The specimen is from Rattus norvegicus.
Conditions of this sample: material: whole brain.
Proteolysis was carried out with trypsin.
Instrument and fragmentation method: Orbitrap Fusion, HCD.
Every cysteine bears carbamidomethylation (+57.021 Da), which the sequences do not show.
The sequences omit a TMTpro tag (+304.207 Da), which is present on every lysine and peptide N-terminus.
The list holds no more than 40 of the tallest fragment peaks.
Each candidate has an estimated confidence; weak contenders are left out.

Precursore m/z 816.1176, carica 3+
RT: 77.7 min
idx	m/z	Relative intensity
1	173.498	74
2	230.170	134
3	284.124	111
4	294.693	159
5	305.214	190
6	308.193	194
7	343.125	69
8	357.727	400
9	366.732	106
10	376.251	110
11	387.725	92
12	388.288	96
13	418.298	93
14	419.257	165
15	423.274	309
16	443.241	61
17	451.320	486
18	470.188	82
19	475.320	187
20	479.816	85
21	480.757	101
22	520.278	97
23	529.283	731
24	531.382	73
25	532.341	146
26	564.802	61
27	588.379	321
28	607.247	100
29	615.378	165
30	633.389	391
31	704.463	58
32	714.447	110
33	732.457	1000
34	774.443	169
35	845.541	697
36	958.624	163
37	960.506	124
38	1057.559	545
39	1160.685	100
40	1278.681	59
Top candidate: NLTVILSDASAPGEGEHK, almost certain
Mods: only the fixed ones
Elemental formula: C94[13C]14H178N24[15N]4O35
Explained intensity: 76%
Cleavages seen: 13 of 17
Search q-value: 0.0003
Source protein: 5'-3' exoribonuclease (Xrn2, A6K799)
Residues whose order the peaks leave open: S7-D8, A9-S10, G13-E14, G15-E16
Ions assigned:
- 451.320: y1
- 588.379: y2
- 294.693: y2²⁺
- 774.443: y4
- 387.725: y4²⁺
- 960.506: y6
- 480.757: y6²⁺
- 1057.559: y7
- 529.283: y7²⁺
- 564.802: y8²⁺
- 419.257: b1
- 532.341: b2
- 633.389: b3
- 732.457: b4
- 845.541: b5
- 958.624: b6
- 1160.685: b8
- 443.241: y5-H2O²⁺
- 520.278: y7-H2O²⁺
- 615.378: b3-H2O
- 714.447: b4-H2O
- 704.463: a4
- 284.124: int. PGE
- 470.188: int. PGEGE
- 607.247: int. PGEGEH
- 305.214: whole tag